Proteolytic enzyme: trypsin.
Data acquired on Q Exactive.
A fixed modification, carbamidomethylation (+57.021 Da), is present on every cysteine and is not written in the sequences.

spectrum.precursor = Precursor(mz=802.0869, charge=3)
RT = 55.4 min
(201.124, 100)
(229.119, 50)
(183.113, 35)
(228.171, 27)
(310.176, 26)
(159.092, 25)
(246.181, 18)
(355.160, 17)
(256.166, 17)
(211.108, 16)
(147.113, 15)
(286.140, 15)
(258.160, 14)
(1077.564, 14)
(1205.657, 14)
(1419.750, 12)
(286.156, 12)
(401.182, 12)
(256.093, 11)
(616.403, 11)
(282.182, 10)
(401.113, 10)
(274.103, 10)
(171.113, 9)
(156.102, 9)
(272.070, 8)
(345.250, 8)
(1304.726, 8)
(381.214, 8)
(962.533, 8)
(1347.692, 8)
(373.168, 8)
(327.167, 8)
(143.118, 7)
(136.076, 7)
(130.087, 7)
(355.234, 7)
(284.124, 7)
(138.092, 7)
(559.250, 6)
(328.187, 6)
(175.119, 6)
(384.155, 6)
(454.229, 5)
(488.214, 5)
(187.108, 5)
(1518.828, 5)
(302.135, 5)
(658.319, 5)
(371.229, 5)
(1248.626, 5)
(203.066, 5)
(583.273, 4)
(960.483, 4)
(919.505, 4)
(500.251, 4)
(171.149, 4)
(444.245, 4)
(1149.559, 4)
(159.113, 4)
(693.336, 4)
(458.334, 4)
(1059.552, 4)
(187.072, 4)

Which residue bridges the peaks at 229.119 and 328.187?
gap=99.068; residue=valine (V); residue mass=99.068

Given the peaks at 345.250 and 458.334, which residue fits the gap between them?
Spacing 113.084 -> leucine or isoleucine (L/I), residue mass 113.084.

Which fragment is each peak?
147.113 y1; 246.181 y2; 345.250 y3; 458.334 y4; 616.403 y6; 962.533 y9; 1077.564 y10; 1205.657 y11; 1304.726 y12; 1419.750 y13; 1518.828 y14; 229.119 b2; 328.187 b3; 130.087 y1-17; 228.171 y2-18; 1059.552 y10-18; 211.108 b2-18; 310.176 b3-18; 381.214 b4-18; 583.273 b6-18; 201.124 a2; 143.118 int VA-28; 159.113 int SV-28; 171.113 int VA; 187.072 int AD; 187.108 int SV; 203.066 int DS; 256.093 int ADS-18; 258.160 int VW-28; 274.103 int ADS; 284.124 int DSV-18; 286.140 int VAD; 286.156 int VW; 302.135 int DSV; 371.229 int VGTL; 401.182 int WVD; 488.214 int DSVW; 500.251 int VWVD; 159.092 immonium W

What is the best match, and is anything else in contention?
{"EVVADSVWVDVKDSCVGTLVVK": 0.99}

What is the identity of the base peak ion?
mz=201.124; ion=a2; description=the first 2 residues (EV), charge 1+, minus CO